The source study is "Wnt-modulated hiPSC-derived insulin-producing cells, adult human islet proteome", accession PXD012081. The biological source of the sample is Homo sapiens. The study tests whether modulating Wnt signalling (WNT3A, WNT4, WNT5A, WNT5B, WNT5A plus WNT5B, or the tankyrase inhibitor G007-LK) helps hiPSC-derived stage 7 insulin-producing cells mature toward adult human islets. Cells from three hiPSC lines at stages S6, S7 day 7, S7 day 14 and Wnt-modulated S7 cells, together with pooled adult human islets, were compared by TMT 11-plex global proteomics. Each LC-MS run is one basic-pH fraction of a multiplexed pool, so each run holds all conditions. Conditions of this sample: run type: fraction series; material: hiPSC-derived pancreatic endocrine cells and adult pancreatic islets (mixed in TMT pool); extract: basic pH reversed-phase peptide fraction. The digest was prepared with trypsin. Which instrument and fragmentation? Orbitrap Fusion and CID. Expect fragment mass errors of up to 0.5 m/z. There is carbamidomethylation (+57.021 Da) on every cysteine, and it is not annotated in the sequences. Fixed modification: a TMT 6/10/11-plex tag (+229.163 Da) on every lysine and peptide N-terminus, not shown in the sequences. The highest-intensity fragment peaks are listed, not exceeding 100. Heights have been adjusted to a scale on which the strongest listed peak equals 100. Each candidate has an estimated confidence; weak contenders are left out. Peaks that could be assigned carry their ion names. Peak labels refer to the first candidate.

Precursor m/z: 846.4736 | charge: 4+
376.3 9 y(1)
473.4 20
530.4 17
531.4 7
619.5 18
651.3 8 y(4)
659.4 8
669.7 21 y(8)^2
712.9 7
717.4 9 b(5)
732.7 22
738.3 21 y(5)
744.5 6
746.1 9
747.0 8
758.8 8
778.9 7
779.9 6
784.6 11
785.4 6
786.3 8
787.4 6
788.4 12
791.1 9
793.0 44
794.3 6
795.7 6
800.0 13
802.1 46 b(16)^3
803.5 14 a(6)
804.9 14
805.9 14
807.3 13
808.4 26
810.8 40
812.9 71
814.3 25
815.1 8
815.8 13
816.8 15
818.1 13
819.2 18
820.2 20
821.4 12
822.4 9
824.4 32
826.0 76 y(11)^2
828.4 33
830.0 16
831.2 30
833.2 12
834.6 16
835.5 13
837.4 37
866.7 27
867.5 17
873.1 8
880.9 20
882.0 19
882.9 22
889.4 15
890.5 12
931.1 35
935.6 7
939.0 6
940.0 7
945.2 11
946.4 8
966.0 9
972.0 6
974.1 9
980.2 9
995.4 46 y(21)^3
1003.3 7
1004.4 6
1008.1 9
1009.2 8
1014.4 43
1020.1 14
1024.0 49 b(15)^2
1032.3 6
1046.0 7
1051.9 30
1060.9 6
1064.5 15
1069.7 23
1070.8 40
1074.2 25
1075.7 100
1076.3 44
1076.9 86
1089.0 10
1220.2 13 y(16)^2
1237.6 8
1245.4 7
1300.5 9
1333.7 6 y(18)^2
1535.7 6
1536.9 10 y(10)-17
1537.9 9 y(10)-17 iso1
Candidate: IGSTENISNTKEPSEKLESTSSK [very high, 99%]
Precursor mass error: +0.1 ppm
Cleavages seen: 9 of 22
Taxon: Homo sapiens
Residues the ladder does not order: I1-G2, S3-E5, N6-I7, S8-E12, P13-E15, L17-E18, T20-S22